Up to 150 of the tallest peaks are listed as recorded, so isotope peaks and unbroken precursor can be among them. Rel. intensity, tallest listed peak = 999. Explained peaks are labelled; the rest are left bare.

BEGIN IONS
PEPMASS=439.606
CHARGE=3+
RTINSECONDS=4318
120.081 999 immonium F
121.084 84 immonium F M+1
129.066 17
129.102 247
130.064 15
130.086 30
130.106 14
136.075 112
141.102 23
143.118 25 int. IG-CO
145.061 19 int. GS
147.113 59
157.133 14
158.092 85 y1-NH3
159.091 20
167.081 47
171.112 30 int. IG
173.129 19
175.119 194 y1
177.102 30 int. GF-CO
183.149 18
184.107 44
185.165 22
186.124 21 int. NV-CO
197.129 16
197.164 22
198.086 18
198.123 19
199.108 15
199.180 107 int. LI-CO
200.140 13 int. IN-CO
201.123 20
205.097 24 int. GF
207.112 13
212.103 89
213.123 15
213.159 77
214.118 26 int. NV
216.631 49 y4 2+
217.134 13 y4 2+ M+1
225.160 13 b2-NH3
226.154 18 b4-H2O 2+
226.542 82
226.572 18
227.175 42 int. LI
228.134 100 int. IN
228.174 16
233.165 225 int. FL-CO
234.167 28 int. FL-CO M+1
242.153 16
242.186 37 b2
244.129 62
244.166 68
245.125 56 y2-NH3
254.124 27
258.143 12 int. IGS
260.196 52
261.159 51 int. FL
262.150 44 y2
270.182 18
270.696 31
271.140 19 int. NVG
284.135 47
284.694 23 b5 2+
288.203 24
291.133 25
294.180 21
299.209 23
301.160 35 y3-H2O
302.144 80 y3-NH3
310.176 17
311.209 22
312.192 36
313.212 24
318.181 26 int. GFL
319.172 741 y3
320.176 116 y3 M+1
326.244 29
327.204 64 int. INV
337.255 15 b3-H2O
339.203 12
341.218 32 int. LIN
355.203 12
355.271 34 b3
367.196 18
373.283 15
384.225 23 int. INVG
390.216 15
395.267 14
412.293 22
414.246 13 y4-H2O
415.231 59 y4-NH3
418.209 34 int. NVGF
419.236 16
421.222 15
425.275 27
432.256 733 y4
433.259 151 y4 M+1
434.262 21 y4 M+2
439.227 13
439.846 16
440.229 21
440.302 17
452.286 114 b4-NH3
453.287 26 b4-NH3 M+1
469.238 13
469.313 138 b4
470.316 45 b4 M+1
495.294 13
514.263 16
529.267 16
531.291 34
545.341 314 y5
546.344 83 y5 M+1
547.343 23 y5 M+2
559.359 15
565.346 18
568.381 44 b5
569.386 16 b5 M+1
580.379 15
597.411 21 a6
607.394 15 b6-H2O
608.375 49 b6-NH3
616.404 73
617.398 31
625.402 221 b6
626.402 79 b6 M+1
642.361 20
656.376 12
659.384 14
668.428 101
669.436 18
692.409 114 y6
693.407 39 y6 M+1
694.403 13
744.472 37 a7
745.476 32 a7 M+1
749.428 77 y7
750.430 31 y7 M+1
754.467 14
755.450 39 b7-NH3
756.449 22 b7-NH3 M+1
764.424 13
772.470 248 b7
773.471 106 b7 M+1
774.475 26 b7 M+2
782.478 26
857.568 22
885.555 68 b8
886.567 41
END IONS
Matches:
- KLINVGFLIGSR | 0.99
Modified residues: none
Elemental formula: C61H105N17O15
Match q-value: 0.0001
Species: Fervidobacterium pennivorans

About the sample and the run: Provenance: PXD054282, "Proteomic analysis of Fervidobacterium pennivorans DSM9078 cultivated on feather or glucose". The analysed material came from Fervidobacterium pennivorans DSM 9078. Sample details: strain: DSM 9078; genome: CP003260. Proteins were digested with trypsin. What were the spectra measured on? Orbitrap Exploris 480.